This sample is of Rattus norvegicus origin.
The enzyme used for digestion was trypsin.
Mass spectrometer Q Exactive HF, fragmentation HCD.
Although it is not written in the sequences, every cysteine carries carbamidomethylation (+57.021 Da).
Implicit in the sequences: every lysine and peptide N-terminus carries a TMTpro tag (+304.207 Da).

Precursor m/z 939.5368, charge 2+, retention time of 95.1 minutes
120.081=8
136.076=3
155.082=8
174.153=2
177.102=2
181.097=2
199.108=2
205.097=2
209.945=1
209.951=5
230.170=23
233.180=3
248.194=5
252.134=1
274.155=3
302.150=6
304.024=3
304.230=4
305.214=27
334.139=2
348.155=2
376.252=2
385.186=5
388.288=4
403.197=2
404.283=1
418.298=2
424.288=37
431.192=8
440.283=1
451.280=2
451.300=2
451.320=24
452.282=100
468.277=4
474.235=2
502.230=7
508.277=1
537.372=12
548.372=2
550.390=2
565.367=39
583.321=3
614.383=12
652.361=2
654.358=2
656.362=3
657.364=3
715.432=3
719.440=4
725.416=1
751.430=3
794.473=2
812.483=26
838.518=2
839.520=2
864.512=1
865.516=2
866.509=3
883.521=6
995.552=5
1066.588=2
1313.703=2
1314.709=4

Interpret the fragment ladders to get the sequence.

A neutral mass of 1877.059 Da follows from the precursor at m/z 939.5368 with charge 2+.

The y series goes from the C-terminus, and its starting value is water plus a proton (19.018):
y1 451.320: +432.302 = K(+304.21)
y2 614.383: +163.063 = Y
y3 715.432: +101.049 = T
y4 812.483: +97.051 = P
y5 883.521: +71.038 = A
y 1313.703: +430.182 = an open gap
From: last y ion; to: whole peptide (MH+); difference: 564.36 = perhaps F + L/I, after taking off the terminal +304.21 (order unknown)

Start at 1.007 (a proton) and follow the b series from the N-terminus:
b1 452.282: +451.275 = F with the terminal +304.21
b2 565.367: +113.085 = L/I
b4 719.440: +154.073 = perhaps G + P (order unknown)
b5 866.509: +147.069 = F
b6 995.552: +129.043 = E
b7 1066.588: +71.036 = A

Putting the steps together: FL<gap 154.073>FEAPTYK. This is not a full sequence. I and L are not distinguished.

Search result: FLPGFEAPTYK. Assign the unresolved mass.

154.073: PG, 154.074 by calculation
Whole peptide: calculated 1877.058 Da, measured 1877.059.

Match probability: 0.99
Peaks accounted for: 120.081 is imm. F, 136.076 is imm. Y, 155.082 is int. PG, 177.102 is int. GF-CO, 181.097 is int. PT-H2O, 199.108 is int. PT, 205.097 is int. GF, 302.150 is int. PGF, 305.214 is intact tag, 334.139 is int. GFE, 348.155 is int. FEA, 424.288 is a1, 431.192 is int. PGFE, 451.320 is y1, 452.282 is b1, 502.230 is int. PGFEA, 537.372 is a2, 565.367 is b2, 614.383 is y2, 715.432 is y3, 719.440 is b4, 794.473 is y4-H2O, 812.483 is y4, 838.518 is a5, 865.516 is y5-H2O, 866.509 is b5, 883.521 is y5, 995.552 is b6, 1066.588 is b7, 1313.703 is y9